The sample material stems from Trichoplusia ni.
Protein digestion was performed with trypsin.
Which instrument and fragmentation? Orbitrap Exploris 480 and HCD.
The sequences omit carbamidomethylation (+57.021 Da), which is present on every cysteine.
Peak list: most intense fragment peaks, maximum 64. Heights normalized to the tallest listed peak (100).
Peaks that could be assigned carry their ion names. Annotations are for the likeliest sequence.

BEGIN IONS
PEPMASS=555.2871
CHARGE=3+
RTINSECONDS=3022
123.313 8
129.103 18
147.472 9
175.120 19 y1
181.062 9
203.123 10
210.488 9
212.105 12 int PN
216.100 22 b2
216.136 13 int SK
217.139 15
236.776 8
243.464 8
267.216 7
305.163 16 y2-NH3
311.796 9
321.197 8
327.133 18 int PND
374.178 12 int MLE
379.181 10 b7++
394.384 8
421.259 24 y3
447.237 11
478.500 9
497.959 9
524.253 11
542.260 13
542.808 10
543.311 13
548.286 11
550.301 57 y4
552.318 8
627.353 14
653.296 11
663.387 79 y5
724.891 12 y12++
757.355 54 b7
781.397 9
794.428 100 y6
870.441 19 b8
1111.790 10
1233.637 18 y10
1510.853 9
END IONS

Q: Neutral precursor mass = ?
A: 1662.839 Da, obtained as 3 × (m/z − 1.00728).

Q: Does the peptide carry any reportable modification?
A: Nope.

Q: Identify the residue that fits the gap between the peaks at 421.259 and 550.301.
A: Gap 129.042: glutamate (E), residue mass 129.043.

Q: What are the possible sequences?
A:
#1 SQSKPNDIMLEVFR: almost certain, 99%